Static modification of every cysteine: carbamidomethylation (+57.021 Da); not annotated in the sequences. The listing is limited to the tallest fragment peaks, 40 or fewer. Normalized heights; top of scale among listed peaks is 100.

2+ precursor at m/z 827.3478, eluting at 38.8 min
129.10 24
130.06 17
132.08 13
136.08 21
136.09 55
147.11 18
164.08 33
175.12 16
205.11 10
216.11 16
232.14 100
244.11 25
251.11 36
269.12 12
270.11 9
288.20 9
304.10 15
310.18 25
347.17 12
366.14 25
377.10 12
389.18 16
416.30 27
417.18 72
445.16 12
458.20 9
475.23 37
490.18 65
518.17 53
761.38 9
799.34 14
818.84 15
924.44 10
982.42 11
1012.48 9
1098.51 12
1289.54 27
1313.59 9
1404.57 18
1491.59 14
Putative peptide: (+26)-HSDGSYSTFGDQNGR, probability 0.30; else something unlisted, probability 0.70
Precursor neutral mass: 1652.681 Da
What each peak is: y2 232.14, a1 136.09, b2 251.11, b1 164.08, b3 366.14, Y immonium 136.08, y1 175.12, prec-NH3^2 818.84

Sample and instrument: Proteins were cut into peptides with trypsin. Spectra were acquired on Q Exactive.